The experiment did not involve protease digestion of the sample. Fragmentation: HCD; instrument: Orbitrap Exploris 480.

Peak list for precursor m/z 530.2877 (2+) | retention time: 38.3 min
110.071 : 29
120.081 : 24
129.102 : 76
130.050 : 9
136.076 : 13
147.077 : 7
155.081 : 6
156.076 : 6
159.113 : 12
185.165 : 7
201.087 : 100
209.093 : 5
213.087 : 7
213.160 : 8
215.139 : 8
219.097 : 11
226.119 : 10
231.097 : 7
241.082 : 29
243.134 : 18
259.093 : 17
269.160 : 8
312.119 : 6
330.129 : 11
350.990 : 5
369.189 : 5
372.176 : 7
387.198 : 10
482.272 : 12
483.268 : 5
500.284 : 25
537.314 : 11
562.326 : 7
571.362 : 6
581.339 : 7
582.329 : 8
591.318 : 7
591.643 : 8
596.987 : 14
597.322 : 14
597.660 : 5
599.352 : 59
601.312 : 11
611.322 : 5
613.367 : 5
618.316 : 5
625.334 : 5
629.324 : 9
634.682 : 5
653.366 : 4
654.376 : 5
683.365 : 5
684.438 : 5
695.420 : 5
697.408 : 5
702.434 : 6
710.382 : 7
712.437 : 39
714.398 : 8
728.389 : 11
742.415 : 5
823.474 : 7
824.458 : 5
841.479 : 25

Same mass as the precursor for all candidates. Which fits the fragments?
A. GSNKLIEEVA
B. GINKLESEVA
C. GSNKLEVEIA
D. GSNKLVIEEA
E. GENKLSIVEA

D fits best. b and y ions with a match: 4 for A, 1 for B, 4 for C, 6 for D and 4 for E.

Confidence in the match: 99%
Peak annotations: y2 +EA = 219.097, b4 = 387.198, b5 +L = 500.284, b6 +V = 599.352, b7 +I = 712.437, b8 +E = 841.479, y2-18 = 201.087, y3-18 = 330.129, b4-18 = 369.189, b5-18 = 482.272, b6-18 = 581.339, b6-17 = 582.329, b8-18 = 823.474, b8-17 = 824.458, a7 = 684.438, int(IEE) = 372.176